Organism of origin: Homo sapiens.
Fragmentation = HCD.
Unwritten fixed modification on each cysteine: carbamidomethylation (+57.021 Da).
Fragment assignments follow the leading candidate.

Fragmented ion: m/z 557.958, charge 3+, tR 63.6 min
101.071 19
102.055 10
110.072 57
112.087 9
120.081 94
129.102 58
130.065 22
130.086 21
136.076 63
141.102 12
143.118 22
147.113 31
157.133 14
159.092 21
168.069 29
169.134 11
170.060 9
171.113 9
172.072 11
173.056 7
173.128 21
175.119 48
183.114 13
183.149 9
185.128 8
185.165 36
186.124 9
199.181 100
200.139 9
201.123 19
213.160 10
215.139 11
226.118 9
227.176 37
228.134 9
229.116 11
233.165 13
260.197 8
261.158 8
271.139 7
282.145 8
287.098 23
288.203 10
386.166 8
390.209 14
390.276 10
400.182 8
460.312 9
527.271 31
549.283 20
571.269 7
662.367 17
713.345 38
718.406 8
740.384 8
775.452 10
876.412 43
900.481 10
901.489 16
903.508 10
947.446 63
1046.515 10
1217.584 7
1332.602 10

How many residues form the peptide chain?
Residue count: 14.

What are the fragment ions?
* 175.12 = y1 +R
* 390.21 = y3 +NT
* 527.27 = y4 +H
* 713.35 = y5 +W
* 876.41 = y6 +Y
* 947.45 = y7 +A
* 1046.52 = y8 +V
* 1217.58 = y10 +GN
* 1332.60 = y11 +D
* 227.18 = b2 +LL
* 199.18 = a2
* 143.12 = internal-VA-28
* 171.11 = internal-VA
* 172.07 = internal-GN
* 173.06 = internal-DG
* 271.14 = internal-GNV
* 287.10 = internal-DGN
* 386.17 = internal-DGNV
* 400.18 = internal-IDGN
* 110.07 = H immonium
* 112.09 = R-17 immonium
* 136.08 = Y immonium
* 159.09 = W immonium

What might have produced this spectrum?
LLIDGNVAYWHNTR, probability 0.99

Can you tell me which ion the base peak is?
The ion a2 gives the peak at m/z 199.181; it corresponds to the first 2 residues (LL), charge 1+, minus CO.

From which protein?
Transmembrane protein 101 (TMEM101, Q96IK0), residues 216 to 229.

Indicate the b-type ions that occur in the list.
b2.